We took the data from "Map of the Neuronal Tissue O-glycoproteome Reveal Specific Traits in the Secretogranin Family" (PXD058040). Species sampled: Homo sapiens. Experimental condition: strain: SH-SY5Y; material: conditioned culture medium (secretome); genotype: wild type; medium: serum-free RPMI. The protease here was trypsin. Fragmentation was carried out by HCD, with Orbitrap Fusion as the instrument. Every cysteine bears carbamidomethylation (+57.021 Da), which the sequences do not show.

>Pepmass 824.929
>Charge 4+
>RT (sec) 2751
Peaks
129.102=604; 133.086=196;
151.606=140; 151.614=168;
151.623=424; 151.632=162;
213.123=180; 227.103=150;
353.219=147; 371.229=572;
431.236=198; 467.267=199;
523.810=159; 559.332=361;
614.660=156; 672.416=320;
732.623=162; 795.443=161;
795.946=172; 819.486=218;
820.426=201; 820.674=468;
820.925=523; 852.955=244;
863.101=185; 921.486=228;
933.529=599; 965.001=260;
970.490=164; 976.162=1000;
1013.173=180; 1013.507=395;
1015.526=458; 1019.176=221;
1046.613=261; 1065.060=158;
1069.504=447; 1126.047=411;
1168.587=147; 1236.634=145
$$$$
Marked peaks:
y3 +QQR	431.236
y4 +K	559.332
y5 +I	672.416
y6 +F	819.486
y7 +N	933.529
y7++	467.267
y8 +I	1046.613
y8++	523.810
y14++	795.443
y15++ +D	852.955
y16++ +H	921.486
y16+++	614.660
y17++ +S	965.001
y18++ +T	1015.526
y19++ +V	1065.060
y23++	1236.634
y24+++ +D	863.101
y27+++ +PEL	976.162
y28+++ +E	1019.176
b3 +KIE	371.229
b11	1168.587
b21++	1069.504
b22++ +L	1126.047
b3-H2O	353.219
prec-H2O++++	820.426
prec-NH3++++	820.674
EP internal	227.103
y14++ iso1	795.946
prec-NH3++++ iso1	820.925
Assignment: KIEPELDGSAQVTSHDASTNGLINFIKQQR
Estimated confidence: 99%
Theoretical neutral mass: 3295.6797 Da
Explained intensity: 76%
Bond coverage: 17 of 29
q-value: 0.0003
Source protein: Glucose-6-phosphate isomerase (GPI, P06744)
Location: 524-553
Neutral mass: 3295.687 Da